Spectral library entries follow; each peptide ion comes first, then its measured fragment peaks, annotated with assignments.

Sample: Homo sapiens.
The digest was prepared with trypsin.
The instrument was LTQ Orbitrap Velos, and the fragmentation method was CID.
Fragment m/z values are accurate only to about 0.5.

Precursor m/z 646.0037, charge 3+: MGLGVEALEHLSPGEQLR
302.28 9 b3
350.32 18 y6++
430.37 7
458.23 14 b5
519.08 10 y9++ or b10++
519.83 5
554.07 8
561.57 5
562.65 8
575.87 9 b11++
583.48 23 y10++
596.71 8
602.46 10 y5 or y17+++
605.49 11
610.40 17 b12-H2O++
611.45 7
619.45 73 b12++
620.34 12
629.68 6
630.56 5
675.51 14 y12++
679.45 5
681.52 5 y6-H2O
699.41 74 y6
700.39 28 y6 iso1
701.45 6
730.96 7 y13-H2O++
731.70 5
740.11 60 y13++
740.94 20
786.43 17 y7
787.54 7 y7 iso1
789.67 18 y14++
818.21 100 y15++
819.08 26
874.70 26 y16++
903.27 65 y17++
904.15 19
1237.56 7 b12
1238.52 7
Est. probability: 99%